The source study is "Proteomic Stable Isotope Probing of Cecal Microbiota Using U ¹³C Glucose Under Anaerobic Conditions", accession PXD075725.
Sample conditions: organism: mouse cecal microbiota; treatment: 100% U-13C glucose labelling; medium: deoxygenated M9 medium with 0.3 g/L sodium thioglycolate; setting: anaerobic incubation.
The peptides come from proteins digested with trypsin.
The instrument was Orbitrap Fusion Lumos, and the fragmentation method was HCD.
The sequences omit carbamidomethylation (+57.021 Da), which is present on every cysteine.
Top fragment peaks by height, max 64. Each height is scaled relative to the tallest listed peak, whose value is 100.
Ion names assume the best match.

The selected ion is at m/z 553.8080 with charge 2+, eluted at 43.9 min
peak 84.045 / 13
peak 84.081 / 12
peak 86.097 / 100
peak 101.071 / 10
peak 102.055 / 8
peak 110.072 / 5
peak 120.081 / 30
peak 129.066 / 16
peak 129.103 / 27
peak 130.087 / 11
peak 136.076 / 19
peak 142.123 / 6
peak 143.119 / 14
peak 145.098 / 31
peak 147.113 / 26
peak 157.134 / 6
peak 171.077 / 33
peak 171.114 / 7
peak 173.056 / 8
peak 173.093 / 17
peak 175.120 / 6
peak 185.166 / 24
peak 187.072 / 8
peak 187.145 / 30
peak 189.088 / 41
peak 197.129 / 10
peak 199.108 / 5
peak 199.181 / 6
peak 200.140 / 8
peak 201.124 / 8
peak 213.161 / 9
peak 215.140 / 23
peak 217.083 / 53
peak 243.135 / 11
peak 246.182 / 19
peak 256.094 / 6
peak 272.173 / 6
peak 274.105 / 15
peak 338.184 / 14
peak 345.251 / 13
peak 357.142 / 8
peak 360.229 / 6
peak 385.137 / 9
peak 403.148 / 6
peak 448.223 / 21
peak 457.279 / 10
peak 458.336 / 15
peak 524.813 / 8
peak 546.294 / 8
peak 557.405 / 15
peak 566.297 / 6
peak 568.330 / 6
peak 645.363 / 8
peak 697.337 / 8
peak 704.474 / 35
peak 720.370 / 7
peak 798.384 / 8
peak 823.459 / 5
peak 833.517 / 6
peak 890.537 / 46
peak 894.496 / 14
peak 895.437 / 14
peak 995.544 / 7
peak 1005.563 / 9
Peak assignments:
- 147.113: y1
- 246.182: y2
- 345.251: y3
- 458.336: y4
- 557.405: y5
- 704.474: y6
- 833.517: y7
- 890.537: y8
- 1005.563: y9
- 217.083: b2
- 274.105: b3
- 403.148: b4
- 129.103: y1-18
- 130.087: y1-17
- 256.094: b3-18
- 385.137: b4-18
- 189.088: a2
- 173.056: int DG
- 185.166: int VL-28
- 187.072: int GE
- 213.161: int VL
- 360.229: int FVL
- 84.045: Imm-E-18
- 84.081: Imm-K-17
- 86.097: Imm-L/I
- 102.055: Imm-E
- 120.081: Imm-F
Candidate peptides:
1) TDGEFVLVVK, probability 99%
Formula: C51H83N11O16; Theoretical neutral mass: 1105.6019 Da; Matched intensity: 57%; Bonds covered: 9 of 9; Precursor neutral mass: 1105.601 Da; Residues the ladder does not order: none